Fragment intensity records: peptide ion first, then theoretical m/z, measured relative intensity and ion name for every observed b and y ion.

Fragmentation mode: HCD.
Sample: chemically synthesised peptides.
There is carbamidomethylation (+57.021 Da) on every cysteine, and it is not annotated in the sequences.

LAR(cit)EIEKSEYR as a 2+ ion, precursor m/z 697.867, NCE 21
175.119  13 (y1), 185.128  11 (b2),
338.182  100 (y2), 342.214  13 (b3),
467.225  5 (y3), 471.256  12 (b4),
554.257  29 (y4), 605.807  47 (y9^2+),
641.325  19 (y10^2+), 682.352  43 (y5),
713.383  19 (b6), 811.394  29 (y6),
924.479  18 (y7), 1053.521  41 (y8),
1057.552  58 (b9)

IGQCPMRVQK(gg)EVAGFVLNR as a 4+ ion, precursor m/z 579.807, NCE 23
171.113  24 (b2), 175.119  7 (y1),
289.162  12 (y2), 299.171  13 (b3),
324.695  12 (y5^2+), 402.246  53 (y3),
459.202  16 (b4), 501.314  57 (y4),
514.262  23 (b12^3+), 537.941  33 (b13^3+),
556.948  15 (b14^3+), 605.971  27 (b15^3+),
620.009  35 (y15^3+), 638.994  16 (b16^3+),
648.383  19 (y5), 673.352  58 (y16^3+),
705.404  84 (y6), 716.038  36 (y17^3+),
721.356  14 (b11^2+), 735.046  100 (y18^3+),
770.890  12 (b12^2+), 806.408  12 (b13^2+),
834.919  9 (b14^2+), 875.510  10 (y8),
908.453  24 (b15^2+), 929.509  21 (y15^2+)

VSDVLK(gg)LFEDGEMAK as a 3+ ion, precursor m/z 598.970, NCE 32
147.113  15 (y1), 187.108  38 (b2),
218.150  13 (y2), 302.135  64 (b3),
349.190  21 (y3), 401.203  13 (b4),
463.700  4 (y8^2+), 478.233  3 (y4),
514.287  12 (b5), 535.254  34 (y5),
641.311  26 (y10^2+), 650.281  49 (y6),
697.853  26 (y11^2+), 756.425  13 (b6),
779.324  74 (y7), 804.901  3 (y13^2+),
848.417  6 (y14^2+), 869.509  9 (b7),
926.392  100 (y8), 1039.476  96 (y9),
1281.614  23 (y10), 1394.698  5 (y11)

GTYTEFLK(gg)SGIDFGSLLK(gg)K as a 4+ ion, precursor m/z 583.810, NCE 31
147.113  18 (y1), 159.076  39 (b2),
251.671  4 (y3^2+), 308.213  11 (y4^2+),
322.140  4 (b3), 351.729  9 (y5^2+),
380.240  7 (y6^2+), 389.251  55 (y2),
423.187  8 (b4), 453.774  20 (y7^2+),
502.335  100 (y3), 511.287  8 (y8^2+),
552.230  6 (b5), 567.830  5 (y9^2+),
596.340  7 (y10^2+), 615.419  35 (y4),
639.856  20 (y11^2+), 699.298  8 (b6),
702.451  52 (y5), 725.388  5 (y17^3+),
729.376  5 (b18^3+), 759.472  82 (y6),
760.925  23 (y12^2+), 812.383  5 (b7),
817.467  16 (y13^2+), 891.001  19 (y14^2+),
906.541  25 (y7), 955.523  8 (y15^2+),
1006.047  6 (y16^2+), 1021.568  37 (y8),
1191.673  8 (y10), 1278.705  6 (y11)

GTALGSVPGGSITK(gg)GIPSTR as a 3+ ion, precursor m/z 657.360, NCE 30
159.076  2 (b2), 230.114  4 (b3),
343.198  2 (b4), 363.199  1 (y3),
436.751  1 (y7^2+), 460.251  28 (y4),
487.275  2 (y8^2+), 573.336  2 (y5),
630.357  11 (y6), 644.354  2 (y12^2+),
692.881  100 (y13^2+), 742.415  6 (y14^2+),
785.931  1 (y15^2+), 814.442  7 (y16^2+),
870.984  2 (y17^2+), 872.495  4 (y7),
973.543  8 (y8), 1086.627  2 (y9),
1287.702  2 (y12), 1384.754  8 (y13)

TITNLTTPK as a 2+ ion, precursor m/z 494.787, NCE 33
147.113  26 (y1), 215.139  27 (b2),
244.166  43 (y2), 316.187  3 (b3),
345.213  17 (y3), 430.230  4 (b4),
446.261  12 (y4), 559.345  10 (y5),
673.388  14 (y6), 774.436  100 (y7),
887.520  2 (y8)

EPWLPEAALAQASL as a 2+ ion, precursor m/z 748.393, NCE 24
132.102  22 (y1), 219.134  91 (y2),
227.103  4 (b2), 290.171  46 (y3),
413.182  11 (b3), 418.230  35 (y4),
489.267  24 (y5), 526.266  48 (b4),
602.351  13 (y6), 623.319  4 (b5),
673.388  4 (y7), 744.425  2 (y8),
823.398  17 (b7), 894.436  80 (b8),
970.520  50 (y10), 1007.520  100 (b9),
1078.557  78 (b10), 1083.604  2 (y11),
1206.615  52 (b11), 1277.652  37 (b12)

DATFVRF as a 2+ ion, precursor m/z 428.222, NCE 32
166.086  3 (y1), 187.071  39 (b2),
284.666  7 (y4^2+), 288.119  8 (b3),
322.187  20 (y2), 335.190  2 (y5^2+),
345.682  4 (b6^2+), 421.256  100 (y3),
568.324  92 (y4), 669.372  87 (y5),
690.357  2 (b6), 740.409  2 (y6)

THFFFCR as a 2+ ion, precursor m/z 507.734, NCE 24
175.119  2 (y1), 239.114  75 (b2),
335.150  2 (y2), 386.182  17 (b3),
457.211  34 (y6^2+), 482.218  7 (y3),
533.251  2 (b4), 629.286  29 (y4),
776.355  100 (y5)

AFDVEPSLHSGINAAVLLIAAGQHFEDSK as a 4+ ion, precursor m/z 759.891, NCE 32
147.113  6 (y1), 219.113  59 (b2),
234.145  39 (y2), 334.140  100 (b3),
349.172  9 (y3), 433.208  12 (b4),
439.226  6 (y12^3+), 474.215  4 (y8^2+),
478.214  8 (y4), 509.733  9 (y9^2+),
545.252  15 (y10^2+), 562.251  8 (b5),
601.794  20 (y11^2+), 625.283  14 (y5),
658.336  16 (y12^2+), 684.333  1 (b13^2+),
714.878  11 (y13^2+), 719.852  6 (b14^2+),
726.715  6 (y21^3+), 755.370  5 (b15^2+),
762.342  16 (y6), 764.412  9 (y14^2+),
793.420  2 (y23^3+), 799.930  3 (y15^2+),
804.904  2 (b16^2+), 825.771  45 (y24^3+),
835.449  2 (y16^2+), 861.446  2 (b17^2+),
868.785  7 (y25^3+), 890.400  7 (y7),
892.471  4 (y17^2+), 901.808  9 (y26^3+),
935.140  3 (b27^3+), 940.151  28 (y27^3+),
947.422  54 (y8), 977.523  5 (y19^2+),
989.173  1 (y28^3+), 1018.459  52 (y9),
1021.039  9 (y20^2+), 1083.510  1 (b10),
1089.496  77 (y10), 1140.532  1 (b11),
1146.111  1 (y22^2+), 1202.580  46 (y11),
1238.153  6 (y24^2+), 1253.616  1 (b12),
1315.664  21 (y12), 1428.748  12 (y13),
1527.817  1 (y14)

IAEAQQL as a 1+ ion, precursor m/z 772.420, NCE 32
132.102  9 (y1), 185.128  78 (b2),
260.160  44 (y2), 314.171  100 (b3),
385.208  69 (b4), 388.219  11 (y3),
513.267  44 (b5), 588.299  7 (y5),
641.325  22 (b6)

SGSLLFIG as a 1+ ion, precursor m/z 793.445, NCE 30
189.123  10 (y2), 232.093  13 (b3),
336.192  8 (y3), 345.177  49 (b4),
449.276  12 (y4), 458.261  79 (b5),
605.329  100 (b6), 718.413  29 (b7)